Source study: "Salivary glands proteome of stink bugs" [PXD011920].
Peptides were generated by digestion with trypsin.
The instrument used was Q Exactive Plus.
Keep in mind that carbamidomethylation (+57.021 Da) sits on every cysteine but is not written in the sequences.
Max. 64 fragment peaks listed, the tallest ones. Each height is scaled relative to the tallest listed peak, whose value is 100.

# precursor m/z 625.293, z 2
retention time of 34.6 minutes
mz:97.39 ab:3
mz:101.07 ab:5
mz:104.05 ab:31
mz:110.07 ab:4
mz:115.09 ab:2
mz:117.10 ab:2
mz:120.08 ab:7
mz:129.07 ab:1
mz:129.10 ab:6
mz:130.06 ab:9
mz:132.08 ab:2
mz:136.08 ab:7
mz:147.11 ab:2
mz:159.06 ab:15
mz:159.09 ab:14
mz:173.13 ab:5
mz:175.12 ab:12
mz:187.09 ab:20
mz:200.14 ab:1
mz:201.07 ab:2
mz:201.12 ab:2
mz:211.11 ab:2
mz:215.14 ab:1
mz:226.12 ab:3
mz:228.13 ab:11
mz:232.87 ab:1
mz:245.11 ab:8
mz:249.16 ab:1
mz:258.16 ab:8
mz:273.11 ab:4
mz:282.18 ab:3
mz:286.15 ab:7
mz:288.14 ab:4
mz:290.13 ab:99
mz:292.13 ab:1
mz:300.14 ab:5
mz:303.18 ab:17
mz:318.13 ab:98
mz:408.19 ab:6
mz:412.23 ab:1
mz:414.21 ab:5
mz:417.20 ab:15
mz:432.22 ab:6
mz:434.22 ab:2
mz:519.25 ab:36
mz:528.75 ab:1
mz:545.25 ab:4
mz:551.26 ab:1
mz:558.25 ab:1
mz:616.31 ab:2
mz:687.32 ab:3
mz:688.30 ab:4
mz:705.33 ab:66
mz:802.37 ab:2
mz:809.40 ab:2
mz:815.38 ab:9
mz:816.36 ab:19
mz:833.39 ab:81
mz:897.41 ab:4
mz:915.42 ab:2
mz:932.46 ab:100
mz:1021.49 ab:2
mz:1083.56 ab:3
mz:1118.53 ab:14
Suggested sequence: MWVQWSEQR (99%)
Cleavages seen: 8 of 8
Marked peaks: 101.07 immonium Q | 104.05 immonium M | 159.09 immonium W | 175.12 y1 | 200.14 internal-VQ-CO | 228.13 internal-VQ | 286.15 y2-NH3 | 290.13 a2 | 303.18 y2 | 318.13 b2 | 408.19 y6-H2O^2 | 414.21 y3-H2O | 417.20 b3 | 432.22 y3 | 519.25 y4 | 545.25 b4 | 551.26 y8-NH3^2 | 687.32 y5-H2O | 688.30 y5-NH3 | 705.33 y5 | 815.38 y6-H2O | 816.36 y6-NH3 | 833.39 y6 | 915.42 y7-NH3 | 932.46 y7 | 1118.53 y8